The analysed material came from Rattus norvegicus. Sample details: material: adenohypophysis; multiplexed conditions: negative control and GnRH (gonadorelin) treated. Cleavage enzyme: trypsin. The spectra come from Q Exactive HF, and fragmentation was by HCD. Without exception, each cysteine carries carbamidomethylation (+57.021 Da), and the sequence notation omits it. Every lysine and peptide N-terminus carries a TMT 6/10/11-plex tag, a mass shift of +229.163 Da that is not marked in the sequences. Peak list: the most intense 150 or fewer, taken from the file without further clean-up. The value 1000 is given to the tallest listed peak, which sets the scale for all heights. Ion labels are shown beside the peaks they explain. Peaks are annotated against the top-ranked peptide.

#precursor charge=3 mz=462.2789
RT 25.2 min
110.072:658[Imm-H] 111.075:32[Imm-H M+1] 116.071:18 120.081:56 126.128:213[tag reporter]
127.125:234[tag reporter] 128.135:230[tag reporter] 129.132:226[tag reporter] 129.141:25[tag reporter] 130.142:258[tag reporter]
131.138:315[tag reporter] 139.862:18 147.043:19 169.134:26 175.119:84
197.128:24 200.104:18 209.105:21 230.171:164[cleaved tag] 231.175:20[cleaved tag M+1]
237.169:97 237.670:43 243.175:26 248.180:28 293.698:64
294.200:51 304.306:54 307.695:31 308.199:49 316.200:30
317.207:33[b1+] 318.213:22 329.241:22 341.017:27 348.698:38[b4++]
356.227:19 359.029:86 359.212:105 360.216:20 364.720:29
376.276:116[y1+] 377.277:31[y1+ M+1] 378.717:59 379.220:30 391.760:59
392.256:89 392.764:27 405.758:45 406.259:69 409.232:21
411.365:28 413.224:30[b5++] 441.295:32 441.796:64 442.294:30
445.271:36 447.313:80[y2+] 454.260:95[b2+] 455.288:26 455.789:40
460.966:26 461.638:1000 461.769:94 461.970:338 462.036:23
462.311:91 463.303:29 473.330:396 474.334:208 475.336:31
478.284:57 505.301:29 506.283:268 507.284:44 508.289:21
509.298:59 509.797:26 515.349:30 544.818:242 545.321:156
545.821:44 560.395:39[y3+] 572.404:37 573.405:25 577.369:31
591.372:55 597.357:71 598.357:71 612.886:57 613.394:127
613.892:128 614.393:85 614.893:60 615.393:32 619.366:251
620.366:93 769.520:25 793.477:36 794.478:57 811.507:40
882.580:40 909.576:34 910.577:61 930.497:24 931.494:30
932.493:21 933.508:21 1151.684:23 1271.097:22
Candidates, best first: {"SHLEELAK": "98%"}
Modifications: only the fixed ones
Calculated monoisotopic mass: 1383.8128 Da
Explained intensity: 30%
Bond coverage: 6 of 7
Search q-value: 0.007
Source protein: eIF-2-alpha kinase GCN2 (Eif2ak4, D4A7V9)
Species: Rattus norvegicus
Observed mass: 1383.815 Da
Residues whose order the peaks leave open: L3-E4